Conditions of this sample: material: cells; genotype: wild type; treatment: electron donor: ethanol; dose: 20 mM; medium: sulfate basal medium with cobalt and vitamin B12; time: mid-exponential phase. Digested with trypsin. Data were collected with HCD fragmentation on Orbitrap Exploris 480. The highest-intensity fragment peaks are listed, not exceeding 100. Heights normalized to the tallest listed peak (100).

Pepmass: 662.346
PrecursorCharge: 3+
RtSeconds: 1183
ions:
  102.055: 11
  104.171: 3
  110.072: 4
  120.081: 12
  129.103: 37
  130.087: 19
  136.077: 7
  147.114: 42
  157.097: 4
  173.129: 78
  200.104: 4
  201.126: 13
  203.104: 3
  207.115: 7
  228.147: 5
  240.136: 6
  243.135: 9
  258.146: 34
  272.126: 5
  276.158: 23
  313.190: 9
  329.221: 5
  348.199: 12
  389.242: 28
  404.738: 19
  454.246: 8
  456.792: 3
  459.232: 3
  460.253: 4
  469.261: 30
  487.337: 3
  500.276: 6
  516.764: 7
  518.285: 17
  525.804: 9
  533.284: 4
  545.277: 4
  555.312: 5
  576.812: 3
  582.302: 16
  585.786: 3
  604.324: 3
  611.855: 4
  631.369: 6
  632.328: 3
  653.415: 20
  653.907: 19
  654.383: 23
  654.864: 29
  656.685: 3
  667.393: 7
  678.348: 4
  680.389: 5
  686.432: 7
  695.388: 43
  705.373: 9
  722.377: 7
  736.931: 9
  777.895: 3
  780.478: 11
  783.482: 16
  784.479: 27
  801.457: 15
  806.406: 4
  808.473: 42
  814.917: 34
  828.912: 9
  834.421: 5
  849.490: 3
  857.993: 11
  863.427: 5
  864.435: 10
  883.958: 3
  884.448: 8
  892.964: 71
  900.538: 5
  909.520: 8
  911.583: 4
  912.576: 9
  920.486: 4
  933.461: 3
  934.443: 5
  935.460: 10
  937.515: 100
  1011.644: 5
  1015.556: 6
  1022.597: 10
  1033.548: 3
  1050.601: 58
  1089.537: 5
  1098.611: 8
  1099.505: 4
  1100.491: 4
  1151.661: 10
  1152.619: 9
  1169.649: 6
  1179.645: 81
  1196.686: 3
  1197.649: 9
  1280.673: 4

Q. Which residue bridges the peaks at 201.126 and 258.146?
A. It works out to 57.020, which fits glycine (G) (residue mass 57.021).

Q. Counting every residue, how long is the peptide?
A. The peptide has 18 residues.

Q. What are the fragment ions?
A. 147.114: y1 +K, 487.337: y4 +ALR, 686.432: y6 +QA, 801.457: y7 +D, 900.538: y8 +V, 1015.556: y9 +D, 1152.619: y10 +H, 576.812: y10^2, 1280.673: y11 +Q, 722.377: y12^2 +Y, 814.917: y14^2 +GQ, 864.435: y15^2 +V, 892.964: y16^2 +G, 201.126: b2 +SI, 258.146: b3 +G, 705.373: b7, 129.103: y1-H2O, 130.087: y1-NH3, 632.328: y11-NH3^2, 777.895: y13-NH3^2, 806.406: y14-NH3^2, 883.958: y16-H2O^2, 884.448: y16-NH3^2, 240.136: b3-H2O, 173.129: a2, 656.685: p-NH3^3, 110.072: imm. H, 136.077: imm. Y

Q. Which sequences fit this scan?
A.
1) SIGVGQYQHDVDQAALRK	high

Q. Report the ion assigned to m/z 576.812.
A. Identity of m/z 576.812: y10^2 - the last 10 residues (HDVDQAALRK), charge 2+.

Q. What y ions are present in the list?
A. y1, y4, y6, y7, y8, y9, y10, y11, y12, y14, y15 and y16.